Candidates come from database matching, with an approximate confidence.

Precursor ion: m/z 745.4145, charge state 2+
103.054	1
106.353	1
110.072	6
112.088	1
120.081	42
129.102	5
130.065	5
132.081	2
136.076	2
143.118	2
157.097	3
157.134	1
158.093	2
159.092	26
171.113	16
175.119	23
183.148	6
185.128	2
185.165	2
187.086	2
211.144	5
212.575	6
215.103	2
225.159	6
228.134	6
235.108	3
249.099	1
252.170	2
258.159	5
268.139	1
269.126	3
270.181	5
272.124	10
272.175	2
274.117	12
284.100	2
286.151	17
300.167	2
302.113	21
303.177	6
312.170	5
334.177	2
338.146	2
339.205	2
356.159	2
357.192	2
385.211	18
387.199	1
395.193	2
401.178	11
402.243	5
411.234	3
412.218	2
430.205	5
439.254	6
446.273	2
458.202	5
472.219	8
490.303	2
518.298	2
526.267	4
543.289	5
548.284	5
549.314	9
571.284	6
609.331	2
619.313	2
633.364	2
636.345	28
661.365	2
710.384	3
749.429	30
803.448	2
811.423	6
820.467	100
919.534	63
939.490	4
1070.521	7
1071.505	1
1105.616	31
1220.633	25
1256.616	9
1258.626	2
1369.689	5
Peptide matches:
1. LGVDWVALSFVQR (99%)
Modifications: none
Formula: C70H108N18O18
Share of listed intensity explained: 77%
Observed mass: 1488.814 Da
Order not shown by the fragments: L1-G2
Fragment assignments: 820.47 y7, 919.53 y8, 120.08 immonium F, 1105.62 y9, 749.43 y6, 636.35 y5, 159.09 immonium W, 1220.63 y10, 175.12 y1, 302.11 int(DW), 385.21 b4, 286.15 y2-NH3, 171.11 b2, 274.12 int(DW-CO), 272.12 int(GVD), 549.31 y4, 472.22 int(DWVA), 571.28 b5, 303.18 y2, 228.13 int(VQ), 458.20 int(GVDW), 402.24 y3, 270.18 b3, 543.29 a5, 129.10 int(GV-CO), 235.11 int(SF), 157.10 int(GV), 357.19 int(WVA), 143.12 a2, 334.18 int(SFV), 215.10 int(VD), 252.17 b3-H2O, 803.45 y7-NH3, 185.13 int(AL), 619.31 y5-NH3, 158.09 y1-NH3, 112.09 immonium R-NH3, 157.13 int(AL-CO)

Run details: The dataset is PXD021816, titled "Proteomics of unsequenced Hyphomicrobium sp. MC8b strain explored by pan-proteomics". The origin of the sample is Hyphomicrobium sp. MC8b. Conditions of this sample: strain: MC8b; material: cells; medium: mineral minimal medium; time: exponential phase; genome: PRJEB40967. Cleavage enzyme: trypsin. The measurements were made on Q Exactive HF.